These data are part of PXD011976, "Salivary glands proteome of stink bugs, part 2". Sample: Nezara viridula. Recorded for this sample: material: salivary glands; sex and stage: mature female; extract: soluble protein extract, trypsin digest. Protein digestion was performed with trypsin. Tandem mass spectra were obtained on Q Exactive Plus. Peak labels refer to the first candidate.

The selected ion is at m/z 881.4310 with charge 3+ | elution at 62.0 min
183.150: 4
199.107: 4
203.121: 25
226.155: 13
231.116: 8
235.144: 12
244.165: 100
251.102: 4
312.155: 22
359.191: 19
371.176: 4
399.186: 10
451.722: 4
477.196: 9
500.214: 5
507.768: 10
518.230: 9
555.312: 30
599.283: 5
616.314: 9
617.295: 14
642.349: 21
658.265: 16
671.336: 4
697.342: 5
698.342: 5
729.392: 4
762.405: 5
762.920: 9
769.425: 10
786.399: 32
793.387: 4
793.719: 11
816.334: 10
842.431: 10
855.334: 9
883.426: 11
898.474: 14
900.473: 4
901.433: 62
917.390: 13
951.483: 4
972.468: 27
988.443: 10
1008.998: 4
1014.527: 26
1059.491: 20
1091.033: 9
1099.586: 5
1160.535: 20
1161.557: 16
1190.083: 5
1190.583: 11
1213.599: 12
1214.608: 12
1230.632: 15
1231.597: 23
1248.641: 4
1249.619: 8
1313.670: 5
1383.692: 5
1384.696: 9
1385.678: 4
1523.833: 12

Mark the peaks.
y2: 244.165
y3: 359.191
y5: 555.312
y6: 642.349
y8: 786.399
y10: 972.468
y11: 1059.491
y12: 1160.535
y13: 1231.597
b2: 231.116
b5: 518.230
b6: 617.295
b9: 901.433
b10: 1014.527
b12: 1248.641
y2-H2O: 226.155
b4-H2O: 371.176
b5-H2O: 500.214
b6-H2O: 599.283
b7-H2O: 698.342
b9-H2O: 883.426
b12-H2O: 1230.632
a2: 203.121
internal SY: 251.102
internal PVD: 312.155
internal SPVD: 399.186

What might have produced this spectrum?
- MVGTEVVNAIFSYATSADGSSPVDPK (confidence 0.99)